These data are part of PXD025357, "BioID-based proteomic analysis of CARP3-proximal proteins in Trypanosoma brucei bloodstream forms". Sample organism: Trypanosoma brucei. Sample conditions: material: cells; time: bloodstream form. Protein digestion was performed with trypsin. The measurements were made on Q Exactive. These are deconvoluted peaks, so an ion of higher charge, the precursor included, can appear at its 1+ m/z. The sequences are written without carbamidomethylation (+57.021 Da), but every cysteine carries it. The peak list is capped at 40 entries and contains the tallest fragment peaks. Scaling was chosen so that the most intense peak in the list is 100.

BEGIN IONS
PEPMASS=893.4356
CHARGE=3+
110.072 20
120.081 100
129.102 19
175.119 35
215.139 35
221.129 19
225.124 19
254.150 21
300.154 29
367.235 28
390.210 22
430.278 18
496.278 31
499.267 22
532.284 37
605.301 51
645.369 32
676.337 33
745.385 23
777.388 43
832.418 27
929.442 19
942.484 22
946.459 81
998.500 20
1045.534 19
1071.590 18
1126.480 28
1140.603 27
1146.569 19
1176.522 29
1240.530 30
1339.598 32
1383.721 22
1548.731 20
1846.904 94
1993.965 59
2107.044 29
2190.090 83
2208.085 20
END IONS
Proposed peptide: ELGITLEDALNAVVNSM[Oxidation]DTASQTNR
Conf.: 90%
Theoretical neutral mass: 2677.2865 Da; Error: -0.6 ppm; Explained intensity: 33%; Measured neutral mass: 2677.285 Da; Order not fixed by the main ion series: E1-G3, I4-A9, L10-V13, S16-D18, S21-Q22, T23-N24
Fragment assignments: [(175.119, "y1"), (215.139, "a2"), (225.124, "b2-H2O"), (300.154, "b3"), (390.210, "y3"), (496.278, "b5-H2O"), (605.301, "y5"), (676.337, "y6"), (777.388, "y7"), (942.484, "b9"), (1126.480, "y10"), (1176.522, "y11-CH4SO"), (1240.530, "y11"), (1339.598, "y12")]